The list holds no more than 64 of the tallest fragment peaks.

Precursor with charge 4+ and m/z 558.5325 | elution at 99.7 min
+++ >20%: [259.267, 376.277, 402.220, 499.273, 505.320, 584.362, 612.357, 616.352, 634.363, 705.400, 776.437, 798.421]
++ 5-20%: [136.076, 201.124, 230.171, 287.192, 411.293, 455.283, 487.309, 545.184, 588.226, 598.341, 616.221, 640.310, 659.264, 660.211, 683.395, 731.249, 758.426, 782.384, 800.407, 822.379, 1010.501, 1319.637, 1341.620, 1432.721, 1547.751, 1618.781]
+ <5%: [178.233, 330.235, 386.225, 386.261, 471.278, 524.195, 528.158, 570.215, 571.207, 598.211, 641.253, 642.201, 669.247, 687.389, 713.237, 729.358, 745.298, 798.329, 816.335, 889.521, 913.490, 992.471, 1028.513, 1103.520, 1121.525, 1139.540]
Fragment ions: no assignments
Putative peptide: none found
Neutral mass: 2230.101 Da

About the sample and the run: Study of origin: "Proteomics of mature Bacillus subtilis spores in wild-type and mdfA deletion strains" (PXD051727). The sample was obtained from Bacillus subtilis PY79. Sample conditions: strain: PY79; material: mature spores; extract: high pH reversed-phase peptide fraction; fraction: 1. The protease used was trypsin. Mass spectrometer: Orbitrap Fusion.